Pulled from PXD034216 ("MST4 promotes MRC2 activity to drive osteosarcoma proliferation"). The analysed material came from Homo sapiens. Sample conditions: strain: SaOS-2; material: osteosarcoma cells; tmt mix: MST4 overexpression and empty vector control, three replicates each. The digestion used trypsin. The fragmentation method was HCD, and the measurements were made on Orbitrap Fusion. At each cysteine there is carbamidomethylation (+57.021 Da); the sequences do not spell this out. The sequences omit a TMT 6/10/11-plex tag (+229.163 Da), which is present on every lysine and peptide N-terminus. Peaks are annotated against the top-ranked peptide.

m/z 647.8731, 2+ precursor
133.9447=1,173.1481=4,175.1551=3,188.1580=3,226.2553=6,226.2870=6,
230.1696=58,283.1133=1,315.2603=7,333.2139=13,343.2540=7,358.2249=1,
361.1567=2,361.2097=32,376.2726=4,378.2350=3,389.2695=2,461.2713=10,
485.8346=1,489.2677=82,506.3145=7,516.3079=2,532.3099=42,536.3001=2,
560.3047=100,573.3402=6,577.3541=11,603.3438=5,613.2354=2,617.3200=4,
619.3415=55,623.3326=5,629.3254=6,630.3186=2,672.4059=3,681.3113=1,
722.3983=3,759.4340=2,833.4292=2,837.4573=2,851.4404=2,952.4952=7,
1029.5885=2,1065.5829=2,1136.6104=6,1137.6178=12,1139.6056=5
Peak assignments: 376.2726 y1, 536.3001 y2, 623.3326 y3, 722.3983 y4, 851.4404 y5, 952.4952 y6, 343.2540 b1, 573.3402 b3, 672.4059 b4, 759.4340 b5, 833.4292 y5-H2O, 315.2603 a1, 230.1696 tag ion
Proposed peptide: ITEVSCK
Est. probability: 90%
Alternatives: none
Mods: only the fixed ones; Calculated mass: 1293.7368 Da; Mass error: -4.0 ppm; Matched intensity: 20%; Protein: Proliferation marker protein Ki-67 (MKI67, P46013); Precursor neutral mass: 1293.732 Da